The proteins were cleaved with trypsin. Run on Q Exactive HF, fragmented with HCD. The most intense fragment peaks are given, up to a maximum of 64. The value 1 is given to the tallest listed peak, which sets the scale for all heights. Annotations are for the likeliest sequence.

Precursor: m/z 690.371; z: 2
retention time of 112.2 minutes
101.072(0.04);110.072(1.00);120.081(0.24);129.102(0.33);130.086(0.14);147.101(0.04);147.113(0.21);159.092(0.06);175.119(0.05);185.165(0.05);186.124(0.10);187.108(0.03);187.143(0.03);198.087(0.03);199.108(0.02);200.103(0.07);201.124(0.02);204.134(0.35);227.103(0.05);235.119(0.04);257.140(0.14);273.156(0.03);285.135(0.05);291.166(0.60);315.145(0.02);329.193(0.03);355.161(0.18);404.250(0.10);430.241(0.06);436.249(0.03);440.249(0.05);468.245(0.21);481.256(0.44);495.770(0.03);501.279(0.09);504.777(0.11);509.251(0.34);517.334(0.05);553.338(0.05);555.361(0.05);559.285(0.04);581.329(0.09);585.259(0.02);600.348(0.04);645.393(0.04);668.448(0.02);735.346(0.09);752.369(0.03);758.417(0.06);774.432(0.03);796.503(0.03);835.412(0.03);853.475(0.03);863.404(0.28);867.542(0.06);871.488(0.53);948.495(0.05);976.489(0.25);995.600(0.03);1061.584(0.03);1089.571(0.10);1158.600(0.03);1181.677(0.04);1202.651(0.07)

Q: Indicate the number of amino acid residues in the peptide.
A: Peptide length = 12 residues.

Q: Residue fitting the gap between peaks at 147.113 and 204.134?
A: That is a gap of 57.021, so it matches glycine (G) (residue mass 57.021).

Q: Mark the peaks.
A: 147.11 [y(1) +K], 204.13 [y(2) +G], 291.17 [y(3) +S], 404.25 [y(4) +I], 517.33 [y(5) +L], 645.39 [y(6) +Q], 774.43 [y(7) +E], 871.49 [y(8) +P], 436.25 [y(8)^2+], 504.78 [y(9)^2+ +H], 509.25 [b(4)], 735.35 [b(6) +PE], 863.40 [b(7) +Q], 976.49 [b(8) +L], 1089.57 [b(9) +I], 129.10 [y(1)-H2O], 130.09 [y(1)-NH3], 186.12 [y(2)-H2O], 187.11 [y(2)-NH3], 273.16 [y(3)-H2O], 853.48 [y(8)-H2O], 495.77 [y(9)-H2O^2+], 355.16 [b(3)-NH3], 1158.60 [b(10)-H2O], 481.26 [a(4)], 835.41 [a(7)], 948.50 [a(8)], 1061.58 [a(9)], 199.11 [internal PE-CO], 201.12 [internal IS], 227.10 [internal PE], 235.12 [internal HP], 257.14 [internal FH-CO], 285.14 [internal FH], 468.25 [internal PEQL], 581.33 [internal PEQLI], 101.07 [imm Q], 110.07 [imm H], 120.08 [imm F]

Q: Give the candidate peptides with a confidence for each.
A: [-17.0265]-QLFHPEQLISGK
Assignment confidence: 99%
Also possible: none close

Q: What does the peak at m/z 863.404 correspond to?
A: That peak, m/z 863.404, is b(7): the first 7 residues (QLFHPEQ), charge 1+.

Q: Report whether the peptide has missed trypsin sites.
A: None were missed.